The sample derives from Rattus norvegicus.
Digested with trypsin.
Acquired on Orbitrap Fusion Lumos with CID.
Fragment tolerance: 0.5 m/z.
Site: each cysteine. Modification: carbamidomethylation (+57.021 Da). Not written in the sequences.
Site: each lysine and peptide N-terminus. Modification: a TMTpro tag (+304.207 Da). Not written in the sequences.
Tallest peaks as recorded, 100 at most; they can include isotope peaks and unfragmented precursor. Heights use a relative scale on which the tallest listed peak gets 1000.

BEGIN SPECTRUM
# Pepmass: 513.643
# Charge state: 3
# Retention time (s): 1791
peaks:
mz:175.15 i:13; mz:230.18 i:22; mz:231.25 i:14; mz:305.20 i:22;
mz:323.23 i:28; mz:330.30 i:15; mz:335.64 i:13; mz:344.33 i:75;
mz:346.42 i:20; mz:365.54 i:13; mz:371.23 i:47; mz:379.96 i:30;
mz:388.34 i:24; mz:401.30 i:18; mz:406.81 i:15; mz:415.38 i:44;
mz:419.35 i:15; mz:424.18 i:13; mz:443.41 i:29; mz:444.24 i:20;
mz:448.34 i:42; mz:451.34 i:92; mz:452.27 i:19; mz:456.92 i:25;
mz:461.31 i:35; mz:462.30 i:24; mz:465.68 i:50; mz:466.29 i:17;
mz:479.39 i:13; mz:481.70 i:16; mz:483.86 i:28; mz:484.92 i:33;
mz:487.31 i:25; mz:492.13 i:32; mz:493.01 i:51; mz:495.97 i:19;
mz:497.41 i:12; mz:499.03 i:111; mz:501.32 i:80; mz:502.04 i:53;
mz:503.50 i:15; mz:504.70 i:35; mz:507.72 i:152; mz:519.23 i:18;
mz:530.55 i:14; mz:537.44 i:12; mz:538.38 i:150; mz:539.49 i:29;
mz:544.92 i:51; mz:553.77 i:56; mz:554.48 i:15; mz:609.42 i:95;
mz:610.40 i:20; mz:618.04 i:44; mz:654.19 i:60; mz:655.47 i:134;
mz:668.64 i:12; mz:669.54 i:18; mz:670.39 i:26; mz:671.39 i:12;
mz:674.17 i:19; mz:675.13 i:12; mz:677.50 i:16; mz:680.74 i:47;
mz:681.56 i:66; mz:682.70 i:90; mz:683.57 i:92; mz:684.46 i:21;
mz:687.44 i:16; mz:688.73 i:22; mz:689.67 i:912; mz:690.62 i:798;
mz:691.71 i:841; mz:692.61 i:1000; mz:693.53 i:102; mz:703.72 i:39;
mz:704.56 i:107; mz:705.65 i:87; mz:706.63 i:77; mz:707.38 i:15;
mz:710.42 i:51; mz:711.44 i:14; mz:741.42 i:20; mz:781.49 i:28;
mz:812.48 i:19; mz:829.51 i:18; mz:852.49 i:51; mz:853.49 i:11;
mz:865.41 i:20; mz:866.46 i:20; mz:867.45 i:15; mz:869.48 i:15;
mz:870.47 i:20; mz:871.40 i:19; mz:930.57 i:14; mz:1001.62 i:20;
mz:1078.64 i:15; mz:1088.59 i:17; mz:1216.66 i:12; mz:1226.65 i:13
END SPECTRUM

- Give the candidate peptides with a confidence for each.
  RPEAATASK
Confidence: 99%

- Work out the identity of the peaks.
  305.20 -> y3 2+, 344.33 -> b3 2+, 379.96 -> b4 2+, 415.38 -> b5 2+, 451.34 -> y1, 452.27 -> y1 iso1, 461.31 -> b1, 501.32 -> b7 2+, 507.72 -> precursor-H2O 3+, 538.38 -> y2, 539.49 -> y2 iso1, 544.92 -> b8 2+, 609.42 -> y3, 610.40 -> y3 iso1, 670.39 -> b3-NH3, 671.39 -> b3-NH3 iso1, 710.42 -> y4, 711.44 -> y4 iso1, 781.49 -> y5, 852.49 -> y6, 853.49 -> y6 iso1